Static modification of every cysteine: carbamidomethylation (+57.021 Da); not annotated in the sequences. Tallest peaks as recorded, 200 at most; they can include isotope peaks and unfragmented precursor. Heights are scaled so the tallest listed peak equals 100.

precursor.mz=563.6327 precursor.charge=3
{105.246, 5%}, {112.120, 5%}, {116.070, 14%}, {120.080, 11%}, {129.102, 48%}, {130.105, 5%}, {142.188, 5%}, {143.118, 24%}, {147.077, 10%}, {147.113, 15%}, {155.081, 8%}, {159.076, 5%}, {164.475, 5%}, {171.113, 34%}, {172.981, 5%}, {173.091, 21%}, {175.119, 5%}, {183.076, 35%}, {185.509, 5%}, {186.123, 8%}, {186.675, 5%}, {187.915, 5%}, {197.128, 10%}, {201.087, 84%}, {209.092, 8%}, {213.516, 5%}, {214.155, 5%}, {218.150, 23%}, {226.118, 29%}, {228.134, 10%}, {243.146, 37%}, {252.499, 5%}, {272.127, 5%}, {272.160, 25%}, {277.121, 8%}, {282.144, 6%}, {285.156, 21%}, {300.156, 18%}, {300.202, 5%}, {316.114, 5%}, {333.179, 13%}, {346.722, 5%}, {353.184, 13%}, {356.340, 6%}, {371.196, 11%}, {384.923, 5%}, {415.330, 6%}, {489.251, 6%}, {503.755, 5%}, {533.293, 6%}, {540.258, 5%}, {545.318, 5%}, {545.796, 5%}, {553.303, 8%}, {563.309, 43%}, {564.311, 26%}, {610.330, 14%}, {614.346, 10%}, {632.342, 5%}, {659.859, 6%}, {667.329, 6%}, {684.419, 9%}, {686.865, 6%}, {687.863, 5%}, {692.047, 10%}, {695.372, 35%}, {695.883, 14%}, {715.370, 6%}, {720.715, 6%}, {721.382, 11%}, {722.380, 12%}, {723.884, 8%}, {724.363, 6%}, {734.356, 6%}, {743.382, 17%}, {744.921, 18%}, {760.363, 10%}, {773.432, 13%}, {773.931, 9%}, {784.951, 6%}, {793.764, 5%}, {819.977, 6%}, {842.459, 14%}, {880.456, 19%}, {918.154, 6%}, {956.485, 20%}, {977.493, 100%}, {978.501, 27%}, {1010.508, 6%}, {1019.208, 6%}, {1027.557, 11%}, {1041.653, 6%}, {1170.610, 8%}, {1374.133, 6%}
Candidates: {"(+42.01)-TGVAVNKPAEFTVDAK": 0.99}
Mods: acetylation on the N-terminus; Calculated monoisotopic mass: 1687.8781 Da; Backbone bonds with an ion: 12 of 15; From protein: Filamin-A (FLNA, P21333); Location: 685-700; Neutral mass: 1687.876 Da; Order taken from the database: A9-F11, T12-V13
Assigned peaks:
y1+: 147.113
y2+: 218.150
y3+: 333.179
y5+: 533.293
y8+: 880.456
y9+: 977.493
y9++: 489.251
y10++: 553.303
y11++: 610.330
y12++: 659.859
y13++: 695.372
y14++: 744.921
y15++: 773.432
b2+: 201.087
b3+: 300.156
b4+: 371.196
y1-H2O+: 129.102
y13-NH3++: 686.865
b2-H2O+: 183.076
b3-H2O+: 282.144
b4-H2O+: 353.184
a1+: 116.070
a2+: 173.091
a3+: 272.160
int VA-CO: 143.118
int VA: 171.113
int GVA: 228.134
int NK: 243.146
int EF: 277.121
int AVN: 285.156
imm(F): 120.080
y1-H2O+ M+1: 130.105
y15++ M+1: 773.931
y9+ M+1: 978.501

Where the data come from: Derived from Homo sapiens. The protein sample was treated with trypsin for digestion. Fragmentation = HCD.